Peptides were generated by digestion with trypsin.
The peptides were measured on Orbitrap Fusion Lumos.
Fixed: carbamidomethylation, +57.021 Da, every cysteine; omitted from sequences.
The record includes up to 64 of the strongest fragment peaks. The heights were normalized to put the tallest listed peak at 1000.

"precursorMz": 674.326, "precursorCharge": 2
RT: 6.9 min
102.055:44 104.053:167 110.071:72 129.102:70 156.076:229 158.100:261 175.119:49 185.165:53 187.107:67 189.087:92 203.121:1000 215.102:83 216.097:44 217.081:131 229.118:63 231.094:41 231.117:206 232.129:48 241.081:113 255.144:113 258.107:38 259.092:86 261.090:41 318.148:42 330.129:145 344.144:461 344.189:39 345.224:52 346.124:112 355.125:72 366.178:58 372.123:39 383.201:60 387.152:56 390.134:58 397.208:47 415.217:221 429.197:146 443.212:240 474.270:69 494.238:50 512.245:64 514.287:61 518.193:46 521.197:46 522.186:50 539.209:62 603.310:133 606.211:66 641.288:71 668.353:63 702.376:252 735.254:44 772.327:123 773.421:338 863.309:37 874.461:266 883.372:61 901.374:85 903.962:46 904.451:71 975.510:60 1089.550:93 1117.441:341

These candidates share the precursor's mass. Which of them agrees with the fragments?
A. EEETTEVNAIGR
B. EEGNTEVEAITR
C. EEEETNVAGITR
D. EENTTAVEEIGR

EENTTAVEEIGR, listed as D.

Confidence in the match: 99%
Annotated peaks: 175.119 is y_1 +R, 345.224 is y_3 +IG, 474.270 is y_4 +E, 603.310 is y_5 +E, 702.376 is y_6 +V, 773.421 is y_7 +A, 874.461 is y_8 +T, 975.510 is y_9 +T, 1089.550 is y_10 +N, 259.092 is b_2 +EE, 241.081 is b_2-H2O, 355.125 is b_3-H2O, 102.055 is a_1, 231.094 is a_2, 429.197 is int(AVEE)